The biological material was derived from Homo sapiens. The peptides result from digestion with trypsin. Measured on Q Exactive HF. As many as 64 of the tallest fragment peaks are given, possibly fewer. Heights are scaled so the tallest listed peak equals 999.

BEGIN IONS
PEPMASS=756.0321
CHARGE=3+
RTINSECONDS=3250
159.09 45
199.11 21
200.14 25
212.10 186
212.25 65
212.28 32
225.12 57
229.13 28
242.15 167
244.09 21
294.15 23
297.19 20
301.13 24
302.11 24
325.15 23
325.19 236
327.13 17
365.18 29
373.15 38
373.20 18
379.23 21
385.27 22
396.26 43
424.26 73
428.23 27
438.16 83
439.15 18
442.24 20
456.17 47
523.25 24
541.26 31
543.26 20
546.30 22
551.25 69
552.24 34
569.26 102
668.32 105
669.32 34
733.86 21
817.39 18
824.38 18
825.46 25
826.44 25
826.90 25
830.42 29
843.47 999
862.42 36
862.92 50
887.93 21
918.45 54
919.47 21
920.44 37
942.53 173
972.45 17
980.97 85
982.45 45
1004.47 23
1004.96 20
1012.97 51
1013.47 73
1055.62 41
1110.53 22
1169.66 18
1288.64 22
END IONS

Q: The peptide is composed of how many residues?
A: It has 19 residues.

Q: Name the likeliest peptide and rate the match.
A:
* AK(ac)WDAWNELKGTSKEDAM(ox)K (98%)

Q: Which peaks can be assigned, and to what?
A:
- 159.09: W immonium
- 225.12: b2-NH3
- 242.15: b2
- 294.15: y2
- 365.18: y3
- 428.23: b3
- 543.26: b4
- 668.32: y12-NH3++
- 733.86: y13++
- 824.38: y7
- 826.90: y14++
- 830.42: y15-CH4SO++
- 862.42: y15++
- 862.92: y15++ M+1
- 918.45: y9-CH4SO
- 980.97: y17-CH4SO++
- 982.45: y9
- 1004.47: y17-NH3++
- 1012.97: y17++
- 1013.47: y17++ M+1
- 1110.53: y10